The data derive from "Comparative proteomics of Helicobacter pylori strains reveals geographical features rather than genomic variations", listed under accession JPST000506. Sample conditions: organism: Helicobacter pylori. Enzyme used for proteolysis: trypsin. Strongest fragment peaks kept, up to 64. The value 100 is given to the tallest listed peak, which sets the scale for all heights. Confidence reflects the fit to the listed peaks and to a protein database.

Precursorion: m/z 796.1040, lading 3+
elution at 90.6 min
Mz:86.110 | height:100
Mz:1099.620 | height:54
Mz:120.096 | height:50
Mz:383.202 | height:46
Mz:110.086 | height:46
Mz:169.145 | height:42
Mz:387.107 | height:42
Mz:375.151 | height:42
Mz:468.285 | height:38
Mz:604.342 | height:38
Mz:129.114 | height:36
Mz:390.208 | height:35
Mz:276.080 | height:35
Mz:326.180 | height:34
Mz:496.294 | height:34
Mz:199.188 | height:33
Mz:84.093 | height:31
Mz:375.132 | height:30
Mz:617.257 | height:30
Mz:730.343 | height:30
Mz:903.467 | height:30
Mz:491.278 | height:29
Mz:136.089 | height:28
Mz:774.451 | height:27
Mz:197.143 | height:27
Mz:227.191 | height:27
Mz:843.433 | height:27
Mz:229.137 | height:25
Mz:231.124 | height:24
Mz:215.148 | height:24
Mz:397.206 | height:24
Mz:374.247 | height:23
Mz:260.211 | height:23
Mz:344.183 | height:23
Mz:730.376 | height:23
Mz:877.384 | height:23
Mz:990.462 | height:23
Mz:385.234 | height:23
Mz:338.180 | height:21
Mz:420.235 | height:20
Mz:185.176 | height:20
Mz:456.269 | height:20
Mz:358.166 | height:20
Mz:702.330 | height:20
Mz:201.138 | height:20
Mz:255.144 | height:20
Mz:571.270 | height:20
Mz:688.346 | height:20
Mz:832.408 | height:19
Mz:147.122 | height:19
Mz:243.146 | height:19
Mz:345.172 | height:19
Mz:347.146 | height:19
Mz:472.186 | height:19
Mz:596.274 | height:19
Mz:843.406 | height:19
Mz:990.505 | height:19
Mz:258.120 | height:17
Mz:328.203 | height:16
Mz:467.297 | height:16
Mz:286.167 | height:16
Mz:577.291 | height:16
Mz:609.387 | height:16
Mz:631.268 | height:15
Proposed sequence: ILEC[Carbamidomethyl]DVIFLAIPVEGIIAC[Carbamidomethyl]LK
Match confidence: firm
Modifications: carbamidomethylation on C4 and carbamidomethylation on C19
Molecular formula: C110H184N24O30S2
Explained intensity: 18%
Cleavages seen: 10 of 20
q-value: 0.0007
Residues whose order the peaks leave open: I1-D5, L9-I11, P12-V13, G15-I16, C19-K21
Explained peaks: 199.188 is a2; 420.235 is y3; 491.278 is y4; 604.342 is y5; 631.268 is b5; 730.343 is b6; 774.451 is y7; 843.433 is b7; 903.467 is y8; 990.505 is b8; 1099.620 is y10